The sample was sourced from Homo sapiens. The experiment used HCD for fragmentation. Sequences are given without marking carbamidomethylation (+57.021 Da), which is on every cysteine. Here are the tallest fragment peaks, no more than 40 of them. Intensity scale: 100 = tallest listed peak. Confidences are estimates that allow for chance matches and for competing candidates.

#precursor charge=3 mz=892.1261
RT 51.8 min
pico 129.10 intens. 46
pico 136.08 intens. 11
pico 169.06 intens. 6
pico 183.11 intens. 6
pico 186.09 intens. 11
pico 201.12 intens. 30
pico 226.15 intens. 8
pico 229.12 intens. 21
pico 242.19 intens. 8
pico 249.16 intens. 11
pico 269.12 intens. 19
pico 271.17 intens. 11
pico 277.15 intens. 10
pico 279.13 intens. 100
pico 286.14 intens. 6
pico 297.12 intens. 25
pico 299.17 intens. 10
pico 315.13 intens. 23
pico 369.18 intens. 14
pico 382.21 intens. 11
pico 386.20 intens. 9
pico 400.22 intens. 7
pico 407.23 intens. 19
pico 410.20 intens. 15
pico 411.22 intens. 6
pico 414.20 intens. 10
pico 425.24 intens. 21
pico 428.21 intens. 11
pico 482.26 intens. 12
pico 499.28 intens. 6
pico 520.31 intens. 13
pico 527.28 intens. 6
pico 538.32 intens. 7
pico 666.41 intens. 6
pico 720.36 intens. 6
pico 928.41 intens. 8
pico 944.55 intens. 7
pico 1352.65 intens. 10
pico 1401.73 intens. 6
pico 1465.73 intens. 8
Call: VEGGAIYLSGIDM(ox)IHGTPVLDIKPY
Estimated confidence: good
Other candidates: -
Modifications: oxidation on M13 | Precursor mass error: -5.9 ppm | Share of listed intensity explained: 54% | Cleavages seen: 8 of 24 | Protein match: tRNA (adenine(37)-N6)-methyltransferase (TRMO, Q9BU70) | Location: 135-159 | Precursor neutral mass: 2673.356 Da | Order not shown by the fragments: V1-E2, G4-A5, Y7-T17, P18-D21, P24-Y25
Fragment matches: 136.08 = Imm-Y | 186.09 = GGA internal | 201.12 = a2 | 229.12 = b2 | 279.13 = y2 | 286.14 = b3 | 299.17 = GGAI internal | 315.13 = EGGA internal | 386.20 = a5 | 407.23 = y3 | 414.20 = b5 | 425.24 = PVLD internal | 499.28 = a6 | 520.31 = y4 | 527.28 = b6 | 538.32 = PVLDI internal | 666.41 = PVLDIK internal | 944.55 = y8